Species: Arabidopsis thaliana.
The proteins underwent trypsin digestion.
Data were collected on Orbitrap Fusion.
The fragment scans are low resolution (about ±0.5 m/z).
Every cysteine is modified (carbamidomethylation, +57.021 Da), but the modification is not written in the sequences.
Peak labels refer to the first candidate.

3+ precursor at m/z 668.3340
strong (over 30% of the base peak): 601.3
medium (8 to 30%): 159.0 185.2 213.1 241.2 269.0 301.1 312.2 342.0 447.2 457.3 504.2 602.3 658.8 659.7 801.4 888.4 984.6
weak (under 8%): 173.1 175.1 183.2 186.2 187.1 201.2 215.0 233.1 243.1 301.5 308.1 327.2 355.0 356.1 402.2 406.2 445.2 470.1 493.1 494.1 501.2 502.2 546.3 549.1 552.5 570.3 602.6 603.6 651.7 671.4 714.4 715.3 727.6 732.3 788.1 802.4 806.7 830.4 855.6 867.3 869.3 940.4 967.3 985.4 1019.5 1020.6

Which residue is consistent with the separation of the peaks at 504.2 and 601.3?
The separation is 97.1, consistent with proline (P) at residue mass 97.1.

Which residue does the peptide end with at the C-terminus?
It is arginine (R).

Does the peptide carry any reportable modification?
No, there is none to report.

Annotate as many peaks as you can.
y_1 at 175.1; y_5 at 447.2; y_6 at 504.2; y_7 at 601.3; y_8 at 714.4; y_9 at 801.4; y_10 at 888.4; y_11 at 1019.5; b_2 at 213.1; b_4 at 457.3; b_5 at 570.3; b_6 at 671.4; b_9 at 984.6; a_2 at 185.2; y_3-H2O or y_7++ at 301.1; y_7 iso1 at 602.3; b_9 iso1 at 985.4

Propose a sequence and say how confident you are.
{"VLEDITNQAMSSLPGGASGR": 0.99}

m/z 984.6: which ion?
m/z 984.6 is b_9: the first 9 residues (VLEDITNQA), charge 1+.

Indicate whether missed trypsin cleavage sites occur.
Zero.

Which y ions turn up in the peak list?
y1, y5, y6, y7, y8, y9, y10 and y11.